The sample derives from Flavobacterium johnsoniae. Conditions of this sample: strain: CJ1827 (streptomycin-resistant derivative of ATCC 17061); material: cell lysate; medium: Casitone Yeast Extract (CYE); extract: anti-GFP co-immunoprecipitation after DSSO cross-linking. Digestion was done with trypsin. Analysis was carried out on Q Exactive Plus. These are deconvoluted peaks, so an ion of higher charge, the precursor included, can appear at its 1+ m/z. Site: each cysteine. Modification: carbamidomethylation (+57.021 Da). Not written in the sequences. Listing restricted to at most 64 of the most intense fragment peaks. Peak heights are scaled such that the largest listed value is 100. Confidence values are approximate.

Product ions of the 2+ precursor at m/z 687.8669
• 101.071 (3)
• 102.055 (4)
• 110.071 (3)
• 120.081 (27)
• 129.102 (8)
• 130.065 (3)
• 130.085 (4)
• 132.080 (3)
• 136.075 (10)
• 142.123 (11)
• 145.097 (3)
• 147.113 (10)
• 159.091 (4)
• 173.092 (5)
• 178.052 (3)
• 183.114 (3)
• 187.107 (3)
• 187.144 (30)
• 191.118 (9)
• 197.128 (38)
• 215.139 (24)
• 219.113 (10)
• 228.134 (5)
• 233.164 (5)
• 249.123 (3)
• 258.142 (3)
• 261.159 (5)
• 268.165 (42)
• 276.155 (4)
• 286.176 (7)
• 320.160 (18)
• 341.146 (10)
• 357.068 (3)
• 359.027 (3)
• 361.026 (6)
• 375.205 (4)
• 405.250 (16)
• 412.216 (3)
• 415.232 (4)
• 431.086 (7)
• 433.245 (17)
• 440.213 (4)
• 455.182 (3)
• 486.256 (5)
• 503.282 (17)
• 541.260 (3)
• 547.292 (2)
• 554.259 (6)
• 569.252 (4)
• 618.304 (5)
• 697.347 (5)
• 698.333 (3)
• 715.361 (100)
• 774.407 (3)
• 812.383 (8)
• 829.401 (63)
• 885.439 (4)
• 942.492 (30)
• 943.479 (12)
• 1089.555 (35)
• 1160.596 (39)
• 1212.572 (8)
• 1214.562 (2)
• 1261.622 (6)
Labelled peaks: [(147.11, "y1 +K"), (276.16, "y2 +E"), (503.28, "y4 +QV"), (618.30, "y5 +D"), (715.36, "y6 +P"), (829.40, "y7 +N"), (942.49, "y8 +L"), (1089.56, "y9 +F"), (1160.60, "y10 +A"), (215.14, "b2 +IT"), (286.18, "b3 +A"), (433.25, "b4 +F"), (129.10, "y1-H2O"), (130.09, "y1-NH3"), (258.14, "y2-H2O"), (486.26, "y4-NH3"), (697.35, "y6-H2O"), (698.33, "y6-NH3"), (812.38, "y7-NH3"), (197.13, "b2-H2O"), (268.17, "b3-H2O"), (415.23, "b4-H2O"), (187.14, "a2"), (405.25, "a4"), (145.10, "int(TA-CO)"), (173.09, "int(TA)"), (191.12, "int(AF-CO)"), (219.11, "int(AF)"), (228.13, "int(LN)"), (233.16, "int(FL-CO)"), (261.16, "int(FL)"), (320.16, "int(TAF)"), (341.15, "int(PDQ)"), (375.21, "int(FLN)"), (440.21, "int(LNPD)"), (569.25, "int(PDQVE)"), (101.07, "immonium Q"), (102.06, "immonium E"), (120.08, "immonium F")]
Call: ITAFLNPDQVEK, probability 0.99
Monoisotopic mass: 1373.7191 Da
Bonds covered: 9 of 11
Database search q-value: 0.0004
Order taken from the database: I1-T2, Q9-V10